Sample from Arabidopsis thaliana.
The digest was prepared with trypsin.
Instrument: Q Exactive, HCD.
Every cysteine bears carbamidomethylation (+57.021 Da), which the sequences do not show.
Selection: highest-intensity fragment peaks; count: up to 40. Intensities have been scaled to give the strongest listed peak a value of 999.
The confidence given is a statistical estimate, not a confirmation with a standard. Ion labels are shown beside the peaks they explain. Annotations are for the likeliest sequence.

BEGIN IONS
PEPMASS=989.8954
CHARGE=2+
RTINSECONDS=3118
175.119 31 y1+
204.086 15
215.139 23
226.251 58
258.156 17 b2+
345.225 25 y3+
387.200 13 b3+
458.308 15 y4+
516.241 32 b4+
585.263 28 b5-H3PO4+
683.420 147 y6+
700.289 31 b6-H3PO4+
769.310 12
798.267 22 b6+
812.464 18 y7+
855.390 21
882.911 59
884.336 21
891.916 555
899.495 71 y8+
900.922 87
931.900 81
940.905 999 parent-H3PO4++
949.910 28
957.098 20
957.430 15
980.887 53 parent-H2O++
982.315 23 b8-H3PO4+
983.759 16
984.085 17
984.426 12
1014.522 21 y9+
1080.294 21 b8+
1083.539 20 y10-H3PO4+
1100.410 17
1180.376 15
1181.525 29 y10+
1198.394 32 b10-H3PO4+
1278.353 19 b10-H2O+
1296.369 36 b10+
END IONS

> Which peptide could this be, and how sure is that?
TREES(ph)DS(ph)DSEPQLGLR
Estimated confidence: 99%
Other candidates: none in contention

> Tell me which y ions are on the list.
y1, y3, y4, y6, y7, y8, y9 and y10.